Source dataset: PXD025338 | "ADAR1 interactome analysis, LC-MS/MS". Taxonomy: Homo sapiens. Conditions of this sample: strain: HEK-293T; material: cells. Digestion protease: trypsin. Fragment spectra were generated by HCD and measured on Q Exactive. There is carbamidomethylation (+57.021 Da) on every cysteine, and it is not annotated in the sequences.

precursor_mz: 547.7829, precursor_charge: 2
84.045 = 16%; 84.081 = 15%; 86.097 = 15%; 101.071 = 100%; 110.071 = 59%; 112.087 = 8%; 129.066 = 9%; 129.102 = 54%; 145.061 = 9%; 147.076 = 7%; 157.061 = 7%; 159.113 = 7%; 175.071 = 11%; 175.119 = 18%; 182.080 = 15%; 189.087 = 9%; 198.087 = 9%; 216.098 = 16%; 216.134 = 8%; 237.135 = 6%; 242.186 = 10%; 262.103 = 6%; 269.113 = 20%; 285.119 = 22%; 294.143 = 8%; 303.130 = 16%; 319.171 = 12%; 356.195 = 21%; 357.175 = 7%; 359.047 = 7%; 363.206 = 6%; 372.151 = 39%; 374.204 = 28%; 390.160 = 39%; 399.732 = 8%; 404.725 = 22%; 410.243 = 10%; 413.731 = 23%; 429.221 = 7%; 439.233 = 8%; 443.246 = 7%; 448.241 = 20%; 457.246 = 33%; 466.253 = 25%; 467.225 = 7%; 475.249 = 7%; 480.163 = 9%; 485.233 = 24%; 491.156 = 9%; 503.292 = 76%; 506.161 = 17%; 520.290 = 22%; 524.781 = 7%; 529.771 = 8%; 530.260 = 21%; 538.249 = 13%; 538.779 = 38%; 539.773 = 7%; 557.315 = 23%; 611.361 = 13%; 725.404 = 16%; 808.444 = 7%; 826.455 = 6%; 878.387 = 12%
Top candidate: SGQRKPATSY - 0.99
Elemental formula: C46H75N15O16
Calculated monoisotopic mass: 1093.5516 Da
Bonds covered: 6 of 9
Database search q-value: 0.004
Protein: Large ribosomal subunit protein eL28 (RPL28, P46779)
Organism: Homo sapiens
Specificity: one end was not made by the enzyme
Order not shown by the fragments: S1-G2, Q3-R4, P6-A7
Identified fragments:
84.045 = 16% imm Q-NH3; 84.081 = 15% imm K-NH3; 86.097 = 15% ?; 101.071 = 100% imm Q; 110.071 = 59% ?; 112.087 = 8% imm R-NH3; 129.066 = 9% ?; 129.102 = 54% ?; 145.061 = 9% b2; 147.076 = 7% ?; 157.061 = 7% ?; 159.113 = 7% ?; 175.071 = 11% ?; 175.119 = 18% ?; 182.080 = 15% y1; 189.087 = 9% ?; 198.087 = 9% ?; 216.098 = 16% ?; 216.134 = 8% ?; 237.135 = 6% ?; 242.186 = 10% ?; 262.103 = 6% ?; 269.113 = 20% y2; 285.119 = 22% ?; 294.143 = 8% ?; 303.130 = 16% ?; 319.171 = 12% b6-NH3 2+; 356.195 = 21% ?; 357.175 = 7% int(PATS); 359.047 = 7% ?; 363.206 = 6% b7 2+; 372.151 = 39% ?; 374.204 = 28% ?; 390.160 = 39% ?; 399.732 = 8% ?; 404.725 = 22% b8-H2O 2+; 410.243 = 10% ?; 413.731 = 23% b8 2+; 429.221 = 7% b4; 439.233 = 8% ?; 443.246 = 7% ?; 448.241 = 20% b9-H2O 2+; 457.246 = 33% b9 2+; 466.253 = 25% ?; 467.225 = 7% ?; 475.249 = 7% ?; 480.163 = 9% ?; 485.233 = 24% ?; 491.156 = 9% ?; 503.292 = 76% ?; 506.161 = 17% ?; 520.290 = 22% ?; 524.781 = 7% ?; 529.771 = 8% ?; 530.260 = 21% ?; 538.249 = 13% y5; 538.779 = 38% prec-H2O 2+; 539.773 = 7% ?; 557.315 = 23% b5; 611.361 = 13% ?; 725.404 = 16% b7; 808.444 = 7% b8-H2O; 826.455 = 6% b8; 878.387 = 12% ?